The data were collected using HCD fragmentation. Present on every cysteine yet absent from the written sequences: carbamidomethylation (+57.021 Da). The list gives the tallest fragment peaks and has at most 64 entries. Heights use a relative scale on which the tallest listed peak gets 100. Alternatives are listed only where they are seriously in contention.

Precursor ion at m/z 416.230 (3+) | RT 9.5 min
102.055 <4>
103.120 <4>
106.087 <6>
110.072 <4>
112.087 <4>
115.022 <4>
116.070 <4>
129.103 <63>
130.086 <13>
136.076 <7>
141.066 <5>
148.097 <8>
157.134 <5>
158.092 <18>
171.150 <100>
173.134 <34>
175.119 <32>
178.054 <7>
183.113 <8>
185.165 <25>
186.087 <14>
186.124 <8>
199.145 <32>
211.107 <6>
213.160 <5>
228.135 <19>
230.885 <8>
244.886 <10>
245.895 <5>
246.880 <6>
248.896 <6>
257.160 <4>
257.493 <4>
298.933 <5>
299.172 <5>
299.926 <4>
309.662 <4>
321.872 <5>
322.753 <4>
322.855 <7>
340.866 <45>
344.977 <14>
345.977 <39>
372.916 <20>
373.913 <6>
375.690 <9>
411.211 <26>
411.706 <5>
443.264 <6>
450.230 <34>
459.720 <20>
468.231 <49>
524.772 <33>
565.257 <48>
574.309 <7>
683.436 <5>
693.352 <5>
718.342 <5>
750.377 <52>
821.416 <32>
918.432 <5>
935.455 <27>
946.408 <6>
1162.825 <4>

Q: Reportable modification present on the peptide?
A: No modifications to list.

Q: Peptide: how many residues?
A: 12 residues long.

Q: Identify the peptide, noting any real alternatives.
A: VVINAGKDSTSR (0.99)

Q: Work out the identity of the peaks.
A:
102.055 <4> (none)
103.120 <4> (none)
106.087 <6> (none)
110.072 <4> (none)
112.087 <4> (imm(R-17))
115.022 <4> (none)
116.070 <4> (none)
129.103 <63> (none)
130.086 <13> (none)
136.076 <7> (none)
141.066 <5> (none)
148.097 <8> (none)
157.134 <5> (none)
158.092 <18> (y1-17)
171.150 <100> (a2)
173.134 <34> (none)
175.119 <32> (y1)
178.054 <7> (none)
183.113 <8> (none)
185.165 <25> (internal VI-28)
186.087 <14> (internal NA)
186.124 <8> (internal GK)
199.145 <32> (b2)
211.107 <6> (none)
213.160 <5> (internal VI)
228.135 <19> (internal IN)
230.885 <8> (none)
244.886 <10> (none)
245.895 <5> (none)
246.880 <6> (none)
248.896 <6> (none)
257.160 <4> (internal AGK)
257.493 <4> (none)
298.933 <5> (none)
299.172 <5> (internal INA)
299.926 <4> (none)
309.662 <4> (none)
321.872 <5> (none)
322.753 <4> (none)
322.855 <7> (none)
340.866 <45> (none)
344.977 <14> (none)
345.977 <39> (none)
372.916 <20> (none)
373.913 <6> (none)
375.690 <9> (y7(2+))
411.211 <26> (y8(2+))
411.706 <5> (none)
443.264 <6> (none)
450.230 <34> (y4)
459.720 <20> (y9-17(2+))
468.231 <49> (y9(2+))
524.772 <33> (y10(2+))
565.257 <48> (y5)
574.309 <7> (y11(2+))
683.436 <5> (none)
693.352 <5> (y6)
718.342 <5> (none)
750.377 <52> (y7)
821.416 <32> (y8)
918.432 <5> (y9-17)
935.455 <27> (y9)
946.408 <6> (none)
1162.825 <4> (none)